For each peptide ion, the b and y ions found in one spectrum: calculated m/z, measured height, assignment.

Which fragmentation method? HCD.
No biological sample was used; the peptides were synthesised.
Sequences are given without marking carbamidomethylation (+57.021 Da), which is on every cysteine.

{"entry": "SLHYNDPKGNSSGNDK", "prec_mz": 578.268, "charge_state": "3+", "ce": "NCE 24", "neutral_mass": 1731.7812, "msms": [[147.113,0.03,"y1"],[201.123,0.01,"b2"],[338.182,0.05,"b3"],[453.717,0.02,"y9 2+"],[501.246,0.03,"b4"],[502.244,1.00,"y10 2+"],[616.779,0.02,"y12 2+"],[698.310,0.10,"y13 2+"],[730.315,0.47,"b6"],[766.840,0.07,"y14 2+"],[778.333,0.08,"y8"],[793.845,0.01,"b15 2+"]]}

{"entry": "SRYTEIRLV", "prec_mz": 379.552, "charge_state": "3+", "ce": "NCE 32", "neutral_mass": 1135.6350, "msms": [[118.086,0.51,"y1"],[231.170,0.09,"y2"],[244.140,0.56,"b2"],[387.271,0.54,"y3"],[407.204,0.23,"b3"],[453.743,0.18,"b7 2+"],[500.355,1.00,"y4"],[508.251,0.25,"b4"],[629.398,0.35,"y5"],[637.294,0.22,"b5"]]}

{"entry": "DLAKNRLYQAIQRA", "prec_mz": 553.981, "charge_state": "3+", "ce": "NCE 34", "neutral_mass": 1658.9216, "msms": [[229.118,0.26,"b2"],[246.156,0.01,"y2"],[300.155,0.03,"b3"],[349.701,0.05,"b6 2+"],[374.215,0.06,"y3"],[406.243,0.02,"b7 2+"],[428.250,0.01,"b4"],[487.299,0.09,"y4"],[487.775,0.01,"b8 2+"],[551.804,0.02,"b9 2+"],[558.336,0.17,"y5"],[559.825,0.04,"y9 2+"],[587.322,0.03,"b10 2+"],[616.847,0.38,"y10 2+"],[643.864,0.01,"b11 2+"],[680.894,0.57,"y11 2+"],[686.394,0.10,"y6"],[698.394,0.01,"b6"],[707.894,0.10,"b12 2+"],[716.413,1.00,"y12 2+"],[772.955,0.01,"y13 2+"],[811.478,0.01,"b7"],[849.458,0.04,"y7"],[962.542,0.01,"y8"],[974.542,0.01,"b8"]]}

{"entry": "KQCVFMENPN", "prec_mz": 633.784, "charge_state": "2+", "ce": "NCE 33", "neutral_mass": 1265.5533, "msms": [[133.061,0.20,"y1"],[230.114,1.00,"y2"],[257.161,0.02,"b2"],[332.168,0.01,"b5 2+"],[344.156,0.05,"y3"],[417.191,0.04,"b3"],[462.209,0.02,"b7 2+"],[516.260,0.07,"b4"],[663.328,0.07,"b5"],[794.369,0.05,"b6"],[923.411,0.06,"b7"],[1037.454,0.09,"b8"]]}